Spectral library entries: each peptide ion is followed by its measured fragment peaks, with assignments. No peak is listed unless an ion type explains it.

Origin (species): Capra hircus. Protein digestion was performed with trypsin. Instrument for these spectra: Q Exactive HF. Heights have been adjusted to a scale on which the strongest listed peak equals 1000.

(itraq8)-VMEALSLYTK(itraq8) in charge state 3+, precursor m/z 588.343
136.076 | 1000 (imm Y)
404.276 | 941 (b1)
451.311 | 337 (y1)
535.321 | 312 (b2)
552.365 | 489 (y2)
664.362 | 993 (b3)
715.434 | 413 (y3)
735.397 | 591 (b4)
848.485 | 206 (b5)
917.499 | 529 (b6-H2O)
Est. probability: 99%

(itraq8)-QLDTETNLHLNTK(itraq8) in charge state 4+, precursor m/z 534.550
101.071 | 290 (imm Q)
102.055 | 147 (imm E)
110.071 | 834 (imm H)
305.209 | 210 (cleaved tag)
405.272 | 115 (a1)
433.267 | 1000 (b1)
451.313 | 268 (y1)
458.779 | 148 (y5²⁺)
466.241 | 93 (TNLH internal)
546.352 | 117 (b2)
552.361 | 164 (y2)
649.380 | 69 (y3-NH3)
661.378 | 143 (b3)
666.404 | 284 (y3)
779.490 | 271 (y4)
916.547 | 108 (y5)
Est. probability: 99%

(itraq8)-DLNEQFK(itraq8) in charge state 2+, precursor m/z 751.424
101.071 | 40 (imm Q)
305.210 | 97 (cleaved tag)
419.238 | 59 (y4-H2O²⁺)
420.236 | 1000 (b1)
451.314 | 237 (y1)
505.325 | 113 (a2)
533.322 | 214 (b2)
598.380 | 151 (y2)
619.370 | 53 (a3)
647.361 | 323 (b3)
726.438 | 62 (y3)
742.917 | 36 (p-NH3²⁺)
776.406 | 285 (b4)
855.485 | 39 (y4)
876.467 | 75 (a5)
886.454 | 43 (b5-H2O)
904.465 | 245 (b5)
969.509 | 47 (y5)
1051.532 | 108 (b6)
Est. probability: 98%

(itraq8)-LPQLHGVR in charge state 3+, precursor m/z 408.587
101.071 | 56 (imm Q)
110.071 | 762 (imm H)
112.087 | 53 (imm R-NH3)
129.103 | 97 (GV-CO internal)
157.097 | 106 (GV internal)
158.093 | 116 (y1-NH3)
175.119 | 346 (y1)
195.088 | 155 (HG internal)
198.124 | 117 (PQ-CO internal)
226.119 | 223 (PQ internal)
234.638 | 291 (y4²⁺)
251.150 | 114 (LH internal)
274.186 | 48 (y2)
294.159 | 56 (HGV internal)
308.172 | 51 (LHG internal)
314.181 | 69 (y3-NH3)
331.209 | 486 (y3)
346.696 | 66 (y6-NH3²⁺)
390.300 | 187 (a1)
418.292 | 1000 (b1)
451.240 | 147 (y4-NH3)
468.268 | 538 (y4)
581.352 | 312 (y5)
643.405 | 89 (b3)
692.386 | 81 (y6-NH3)
709.402 | 223 (y6)
806.463 | 175 (y7)
Est. probability: 99%

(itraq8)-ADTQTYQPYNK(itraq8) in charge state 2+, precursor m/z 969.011
136.076 | 301 (imm Y)
305.210 | 265 (cleaved tag)
375.166 | 176 (PYN internal)
376.245 | 638 (b1)
451.314 | 311 (y1)
491.274 | 1000 (b2)
564.323 | 53 (a3)
565.365 | 218 (y2)
574.312 | 92 (b3-H2O)
592.323 | 169 (b3)
692.386 | 76 (a4)
720.380 | 426 (b4)
728.419 | 90 (y3)
803.417 | 307 (b5-H2O)
821.424 | 341 (b5)
825.472 | 660 (y4)
936.496 | 107 (y5-NH3)
966.474 | 173 (b6-H2O)
984.481 | 282 (b6)
1094.529 | 92 (b7-H2O)
1112.548 | 489 (b7)
1217.628 | 57 (y7)
Est. probability: 99%

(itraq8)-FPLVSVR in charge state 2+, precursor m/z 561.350
158.093 | 112 (y1-NH3)
175.119 | 447 (y1)
257.161 | 82 (y2-NH3)
274.188 | 82 (y2)
344.197 | 79 (y3-NH3)
361.220 | 123 (y3)
397.246 | 108 (PLVS internal)
424.282 | 202 (a1)
452.277 | 468 (b1)
460.289 | 104 (y4)
573.369 | 140 (y5)
652.416 | 67 (y6-H2O)
653.394 | 112 (y6-NH3)
662.416 | 98 (b3)
670.425 | 1000 (y6)
Est. probability: 99%